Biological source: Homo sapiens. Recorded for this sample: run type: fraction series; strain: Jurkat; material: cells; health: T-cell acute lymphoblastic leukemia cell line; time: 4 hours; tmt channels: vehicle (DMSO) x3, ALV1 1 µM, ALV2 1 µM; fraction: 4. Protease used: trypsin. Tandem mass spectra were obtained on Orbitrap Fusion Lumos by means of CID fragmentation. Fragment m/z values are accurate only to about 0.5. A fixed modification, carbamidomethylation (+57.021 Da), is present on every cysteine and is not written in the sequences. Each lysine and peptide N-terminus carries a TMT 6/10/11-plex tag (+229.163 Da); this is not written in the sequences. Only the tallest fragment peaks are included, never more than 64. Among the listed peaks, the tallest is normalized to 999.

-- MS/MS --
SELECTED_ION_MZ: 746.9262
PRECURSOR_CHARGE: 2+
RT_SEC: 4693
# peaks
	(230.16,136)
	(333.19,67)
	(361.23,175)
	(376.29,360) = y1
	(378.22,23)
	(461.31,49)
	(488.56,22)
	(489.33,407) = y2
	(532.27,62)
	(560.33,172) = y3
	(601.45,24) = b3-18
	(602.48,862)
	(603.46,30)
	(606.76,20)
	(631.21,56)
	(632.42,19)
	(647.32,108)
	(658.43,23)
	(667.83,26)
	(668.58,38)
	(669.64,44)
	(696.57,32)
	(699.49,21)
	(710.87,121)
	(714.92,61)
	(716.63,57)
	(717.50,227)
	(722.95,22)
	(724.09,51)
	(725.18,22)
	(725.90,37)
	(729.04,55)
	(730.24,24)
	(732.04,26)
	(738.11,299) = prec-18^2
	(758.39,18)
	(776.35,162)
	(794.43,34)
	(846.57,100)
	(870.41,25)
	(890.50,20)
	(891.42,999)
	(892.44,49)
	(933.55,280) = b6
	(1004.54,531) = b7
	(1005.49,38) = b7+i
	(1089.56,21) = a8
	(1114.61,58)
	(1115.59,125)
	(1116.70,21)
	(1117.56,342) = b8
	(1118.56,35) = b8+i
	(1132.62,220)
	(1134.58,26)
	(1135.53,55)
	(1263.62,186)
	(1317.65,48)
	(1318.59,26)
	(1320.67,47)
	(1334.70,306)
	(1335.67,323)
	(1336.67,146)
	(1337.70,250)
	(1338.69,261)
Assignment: M[Oxidation]LEAENALK
How sure: 55%
Also possible: CGIDTIDLK, probability 5%
Different peptides fit this precursor.
Observed mass: 1491.838 Da